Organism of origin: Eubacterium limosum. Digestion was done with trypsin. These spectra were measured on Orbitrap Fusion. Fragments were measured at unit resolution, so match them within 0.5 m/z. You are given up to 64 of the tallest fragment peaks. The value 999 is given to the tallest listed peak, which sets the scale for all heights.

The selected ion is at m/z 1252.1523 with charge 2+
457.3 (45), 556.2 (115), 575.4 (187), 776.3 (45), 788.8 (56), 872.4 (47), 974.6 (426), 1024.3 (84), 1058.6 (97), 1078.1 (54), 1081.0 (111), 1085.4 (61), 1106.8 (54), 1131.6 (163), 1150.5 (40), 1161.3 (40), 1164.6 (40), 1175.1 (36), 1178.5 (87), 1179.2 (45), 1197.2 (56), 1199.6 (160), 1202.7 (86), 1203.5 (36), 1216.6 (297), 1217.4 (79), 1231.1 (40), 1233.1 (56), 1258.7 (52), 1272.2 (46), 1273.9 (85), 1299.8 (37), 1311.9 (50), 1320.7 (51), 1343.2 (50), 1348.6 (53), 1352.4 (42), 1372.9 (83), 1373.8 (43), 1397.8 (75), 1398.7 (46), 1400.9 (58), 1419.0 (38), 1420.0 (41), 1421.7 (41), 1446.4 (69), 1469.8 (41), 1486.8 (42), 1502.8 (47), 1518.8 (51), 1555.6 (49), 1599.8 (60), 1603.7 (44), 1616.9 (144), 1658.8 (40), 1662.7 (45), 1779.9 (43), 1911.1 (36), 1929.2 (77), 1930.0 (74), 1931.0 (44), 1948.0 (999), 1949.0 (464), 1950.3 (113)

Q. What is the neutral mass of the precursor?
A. The calculation (m/z − 1.00728) × 2 returns 2502.290 Da.

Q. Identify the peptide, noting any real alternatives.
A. VLMIVPAYNEELNLETVAEDIK (confidence 99%)

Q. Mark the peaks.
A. {"y5+": 575.4, "y10+": 1131.6, "y13+": 1502.8, "y14+": 1616.9, "y15+": 1779.9, "y17+": 1948.0, "y17++": 974.6, "y18++": 1024.3, "y19++": 1081.0, "y21++": 1202.7, "b4+": 457.3, "b5+": 556.2, "b12+": 1372.9, "b13+": 1486.8, "b17+": 1929.2, "b13-NH3+": 1469.8, "b17-H2O+": 1911.1, "y17+ isotope": 1949.0}

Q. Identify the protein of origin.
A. Glycosyltransferase 2-like domain-containing protein (B2M23_07295, A0AAC9QTI8), residues 4 to 25.

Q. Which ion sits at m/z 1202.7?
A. Ion: y21++. m/z: 1202.7. Corresponds to the last 21 residues (LMIVPAYNEELNLETVAEDIK), charge 2+.